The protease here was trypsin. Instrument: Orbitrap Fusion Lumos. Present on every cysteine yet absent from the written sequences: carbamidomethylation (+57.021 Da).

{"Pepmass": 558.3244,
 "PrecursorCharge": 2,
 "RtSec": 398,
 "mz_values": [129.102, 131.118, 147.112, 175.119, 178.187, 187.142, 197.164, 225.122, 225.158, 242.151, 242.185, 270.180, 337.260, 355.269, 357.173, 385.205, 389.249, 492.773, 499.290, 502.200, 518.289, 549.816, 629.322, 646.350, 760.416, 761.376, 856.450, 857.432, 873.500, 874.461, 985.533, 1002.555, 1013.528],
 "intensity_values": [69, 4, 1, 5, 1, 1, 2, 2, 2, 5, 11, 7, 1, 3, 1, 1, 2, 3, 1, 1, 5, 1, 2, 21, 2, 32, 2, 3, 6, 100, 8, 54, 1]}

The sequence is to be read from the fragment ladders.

The precursor appears at m/z 558.3244 with charge 2+; its neutral mass is 1114.634 Da.

Reading the y ions from the C-terminus, with water plus a proton (19.018) as the start:
y1 175.119: +156.101 = R
y3 389.249: +214.130 = a mass that would fit L/I + T
y4 518.289: +129.040 = E
y5 646.350: +128.061 = Q
y6 761.376: +115.026 = D
y7 874.461: +113.085 = L/I
y8 1002.555: +128.094 = K
Between the last y ion and the whole peptide (MH+): 113.09 = L/I

b series, N-terminal residue first, counted from a proton (1.007):
b2 242.185: +241.178 = a mass that would fit K + L/I
b3 355.269: +113.084 = L/I

That gives LKLDQE<gap 214.130>R; these steps do not settle the rest. L is written for L/I.

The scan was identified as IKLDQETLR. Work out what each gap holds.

214.130 = TL (calculated 214.132)
Its calculated mass is 1114.635 Da, and the precursor gives 1114.634.

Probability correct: 0.99
Peaks accounted for: {"y1": 175.119, "y3": 389.249, "y4": 518.289, "y5": 646.350, "y6": 761.376, "y7": 874.461, "y8": 1002.555, "b2": 242.185, "b3": 355.269, "y5-NH3": 629.322, "y7-H2O": 856.450, "y7-NH3": 857.432, "y8-NH3": 985.533, "y8-H2O(2+)": 492.773, "b2-NH3": 225.158, "b3-H2O": 337.260}